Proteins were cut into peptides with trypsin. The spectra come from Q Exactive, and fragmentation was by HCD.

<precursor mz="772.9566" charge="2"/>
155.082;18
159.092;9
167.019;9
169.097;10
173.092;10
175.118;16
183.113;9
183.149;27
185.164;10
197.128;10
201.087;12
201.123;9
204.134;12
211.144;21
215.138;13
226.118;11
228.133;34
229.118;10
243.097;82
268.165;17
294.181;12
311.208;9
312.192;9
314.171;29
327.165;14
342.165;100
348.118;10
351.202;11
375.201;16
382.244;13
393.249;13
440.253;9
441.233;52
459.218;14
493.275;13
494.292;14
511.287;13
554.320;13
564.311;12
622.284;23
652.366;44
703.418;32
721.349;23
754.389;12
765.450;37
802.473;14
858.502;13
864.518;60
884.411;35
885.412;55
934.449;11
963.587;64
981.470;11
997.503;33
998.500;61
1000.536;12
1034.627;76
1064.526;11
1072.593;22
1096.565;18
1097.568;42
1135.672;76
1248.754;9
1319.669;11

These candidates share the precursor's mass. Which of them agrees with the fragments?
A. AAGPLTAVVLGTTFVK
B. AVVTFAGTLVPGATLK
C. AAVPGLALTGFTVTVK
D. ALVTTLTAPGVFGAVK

Option A. Totals of matched b and y ions: 10 for A, 0 for B, 0 for C and 0 for D.

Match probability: 99%
Matched peaks:
| m/z | ion |
|---|---|
| 1135.672 | y11 |
| 1034.627 | y10 |
| 963.587 | y9 |
| 864.518 | y8 |
| 652.366 | y6 |
| 765.450 | y7 |
| 268.165 | int. GPL |
| 494.292 | y4 |
| 493.275 | b6-H2O |
| 511.287 | b6 |
| 393.249 | y3 |
| 294.181 | int. PLT-H2O |
| 564.311 | b7-H2O |
| 226.118 | int. AGP |
| 312.192 | int. PLT |
| 1248.754 | y12 |